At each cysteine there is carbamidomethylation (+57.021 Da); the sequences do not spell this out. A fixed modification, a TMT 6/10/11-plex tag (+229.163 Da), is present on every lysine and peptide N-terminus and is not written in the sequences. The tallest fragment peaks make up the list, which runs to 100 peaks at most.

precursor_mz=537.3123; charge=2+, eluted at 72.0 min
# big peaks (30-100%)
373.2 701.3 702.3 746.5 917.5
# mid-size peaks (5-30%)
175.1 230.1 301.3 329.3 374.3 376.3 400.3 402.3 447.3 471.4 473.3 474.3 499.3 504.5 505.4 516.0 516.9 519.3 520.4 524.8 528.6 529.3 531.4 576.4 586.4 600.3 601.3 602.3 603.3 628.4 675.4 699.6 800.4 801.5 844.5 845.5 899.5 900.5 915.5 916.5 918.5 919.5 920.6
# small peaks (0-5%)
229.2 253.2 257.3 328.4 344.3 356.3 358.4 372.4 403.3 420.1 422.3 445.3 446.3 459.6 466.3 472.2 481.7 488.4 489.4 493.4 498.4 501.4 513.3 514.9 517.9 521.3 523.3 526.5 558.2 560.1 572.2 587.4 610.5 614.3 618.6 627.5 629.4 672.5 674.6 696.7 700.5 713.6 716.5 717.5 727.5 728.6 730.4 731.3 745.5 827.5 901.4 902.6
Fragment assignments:
- y1, 175.1
- y3, 373.2
- y5, 601.3
- y5^2, 301.3
- y6, 730.4
- b1, 344.3
- b2, 473.3
- b3, 586.4
- b4, 701.3
- b5, 800.4
- b6, 899.5
- y3-17, 356.3
- a2, 445.3
- precursor-18^2, 528.6
- y3 M+1, 374.3
- b2 M+1, 474.3
- b4 M+1, 702.3
- b5 M+1, 801.5
- b6 M+1, 900.5
ID: NEIDVVR, 0.99
Mods: only the fixed ones
Elemental formula: C43[13C]4H81N12[15N]O15
Explained intensity: 38%
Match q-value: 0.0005
Taxon: Homo sapiens
Measured neutral mass: 1072.610 Da
Stretches of unproven order: none

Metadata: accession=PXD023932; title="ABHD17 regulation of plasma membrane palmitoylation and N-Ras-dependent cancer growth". The material is from Homo sapiens. The study characterises ABD957, a selective covalent inhibitor of ABHD17 depalmitoylases, and its effects on N-Ras and proteome-wide protein palmitoylation in NRAS-mutant acute myeloid leukemia cells. OCI-AML3 cells were treated with inhibitors (for example ABD957 or Palmostatin M) and metabolically labelled in situ with the alkyne fatty acid probe 17-ODYA. Labelled proteins were then enriched and quantified by LC-MS. Conditions of this sample: strain: OCI-AML3; material: cells. Digest: trypsin. Tandem mass spectra were obtained by CID. MS2 resolution: low (0.5 m/z tolerance).